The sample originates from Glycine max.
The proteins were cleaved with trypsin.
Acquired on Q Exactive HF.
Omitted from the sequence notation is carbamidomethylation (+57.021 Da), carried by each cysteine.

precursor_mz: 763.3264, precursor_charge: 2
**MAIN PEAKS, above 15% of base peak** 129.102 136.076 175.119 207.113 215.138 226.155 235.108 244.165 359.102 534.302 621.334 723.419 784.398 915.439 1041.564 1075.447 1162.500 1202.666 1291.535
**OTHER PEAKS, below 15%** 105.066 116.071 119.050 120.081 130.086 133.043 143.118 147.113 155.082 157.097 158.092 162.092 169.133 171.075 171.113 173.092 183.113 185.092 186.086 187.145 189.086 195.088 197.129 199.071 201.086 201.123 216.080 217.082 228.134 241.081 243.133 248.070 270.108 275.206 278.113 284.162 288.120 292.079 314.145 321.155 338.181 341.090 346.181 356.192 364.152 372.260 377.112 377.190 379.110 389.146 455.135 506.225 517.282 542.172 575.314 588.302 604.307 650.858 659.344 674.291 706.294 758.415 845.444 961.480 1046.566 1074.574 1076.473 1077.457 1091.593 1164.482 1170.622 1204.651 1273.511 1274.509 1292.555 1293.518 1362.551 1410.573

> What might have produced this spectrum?
YAESCMYSPVYR
Probability: 0.99

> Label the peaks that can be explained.
175.119: y1, 338.181: y2, 534.302: y4, 621.334: y5, 784.398: y6, 915.439: y7, 1162.500: y9, 1291.535: y10, 235.108: b2, 364.152: b3, 158.092: y1-NH3, 321.155: y2-NH3, 604.307: y5-NH3, 1274.509: y10-NH3, 207.113: a2, 157.097: internal SP-CO, 169.133: internal PV-CO, 173.092: internal AE-CO, 185.092: internal SP, 189.086: internal ES-CO, 197.129: internal PV, 199.071: internal ES-H2O, 201.086: internal AE, 217.082: internal ES, 248.070: internal SC, 270.108: internal AES-H2O, 284.162: internal SPV, 288.120: internal AES, 292.079: internal CM, 359.102: internal ESC-H2O, 377.112: internal ESC, 379.110: internal SCM, 542.172: internal SCMY, 133.043: C(cam) immonium, 136.076: Y immonium

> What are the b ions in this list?
b2 and b3.